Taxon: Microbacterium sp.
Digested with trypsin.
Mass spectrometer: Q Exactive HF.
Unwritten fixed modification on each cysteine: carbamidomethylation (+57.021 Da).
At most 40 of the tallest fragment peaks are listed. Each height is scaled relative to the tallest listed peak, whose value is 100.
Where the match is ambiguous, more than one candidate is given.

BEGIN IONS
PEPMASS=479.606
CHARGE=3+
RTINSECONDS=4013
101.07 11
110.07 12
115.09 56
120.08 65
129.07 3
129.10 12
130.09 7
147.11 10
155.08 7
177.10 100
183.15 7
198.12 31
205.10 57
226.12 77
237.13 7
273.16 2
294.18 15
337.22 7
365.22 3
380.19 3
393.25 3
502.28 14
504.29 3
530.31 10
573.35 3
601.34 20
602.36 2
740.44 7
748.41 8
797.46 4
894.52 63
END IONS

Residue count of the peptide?
Number of residues: 13.

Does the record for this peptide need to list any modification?
None.

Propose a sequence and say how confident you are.
GFLPQPGPIHVFK
Estimated confidence: 99%

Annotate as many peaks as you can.
101.07 immonium Q; 110.07 immonium H; 120.08 immonium F; 129.10 y(1)-H2O+; 130.09 y(1)-NH3+; 147.11 y(1)+; 155.08 internal PG; 177.10 a(2)+; 198.12 internal PQ-CO; 205.10 b(2)+; 226.12 internal PQ; 237.13 internal HV; 294.18 y(2)+; 365.22 internal PGPI; 380.19 internal PQPG; 393.25 y(3)+; 502.28 internal PGPIH; 530.31 y(4)+; 601.34 internal PGPIHV; 740.44 y(6)+; 797.46 y(7)+; 894.52 y(8)+